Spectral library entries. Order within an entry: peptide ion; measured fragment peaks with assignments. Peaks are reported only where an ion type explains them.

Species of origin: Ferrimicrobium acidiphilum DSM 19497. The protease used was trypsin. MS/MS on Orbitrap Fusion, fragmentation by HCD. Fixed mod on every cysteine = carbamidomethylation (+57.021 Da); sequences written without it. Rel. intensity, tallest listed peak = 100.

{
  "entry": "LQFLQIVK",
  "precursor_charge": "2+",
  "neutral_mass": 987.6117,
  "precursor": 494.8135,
  "mzs": [101.071, 120.081, 129.101, 130.086, 147.112, 214.155, 225.123, 233.163, 242.150, 246.180, 261.160, 355.236, 359.264, 372.192, 389.219, 438.270, 470.299, 487.325, 502.303, 600.406, 613.341, 747.477, 858.510, 875.536],
  "intensities": [2, 2, 3, 2, 8, 3, 11, 2, 35, 4, 2, 2, 6, 2, 16, 2, 3, 7, 8, 13, 3, 100, 19, 14],
  "label": ["Imm-Q", "Imm-F", "y1-H2O", "y1-NH3", "y1", "a2", "b2-NH3", "internal FL-CO", "b2", "y2", "internal FL", "internal LQI", "y3", "b3-NH3", "b3", "y7++", "y4-NH3", "y4", "b4", "y5", "b5-NH3", "y6", "y7-NH3", "y7"]
}
Probability: 0.99